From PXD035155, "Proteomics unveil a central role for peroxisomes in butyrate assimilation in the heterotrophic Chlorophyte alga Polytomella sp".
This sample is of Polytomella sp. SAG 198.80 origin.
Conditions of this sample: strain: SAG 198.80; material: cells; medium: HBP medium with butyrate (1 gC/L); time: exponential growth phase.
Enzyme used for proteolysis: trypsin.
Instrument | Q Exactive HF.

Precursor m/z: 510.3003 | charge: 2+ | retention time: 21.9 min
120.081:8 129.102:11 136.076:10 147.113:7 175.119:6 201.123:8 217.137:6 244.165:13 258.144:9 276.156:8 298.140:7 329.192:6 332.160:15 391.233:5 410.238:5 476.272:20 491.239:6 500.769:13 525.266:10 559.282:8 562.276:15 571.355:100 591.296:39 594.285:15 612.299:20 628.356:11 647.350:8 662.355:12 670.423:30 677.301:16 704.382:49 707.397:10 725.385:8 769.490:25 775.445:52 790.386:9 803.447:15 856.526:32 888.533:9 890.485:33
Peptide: YSVVPVVTR
Confidence in the match: 0.99
Could also be: none in contention
Modifications: none
Molecular formula: C47H78N12O13
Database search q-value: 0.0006
Protein: Cytochrome P450 (PPAR00522_LOCUS7550, A0A7S0YBK6)
Location: 389-397
Precursor neutral mass: 1018.586 Da
Stretches of unproven order: P5-T8
Fragment ions: 136.08 imm. Y, 175.12 y1, 332.16 b3-H2O, 571.36 y5, 670.42 y6, 769.49 y7, 856.53 y8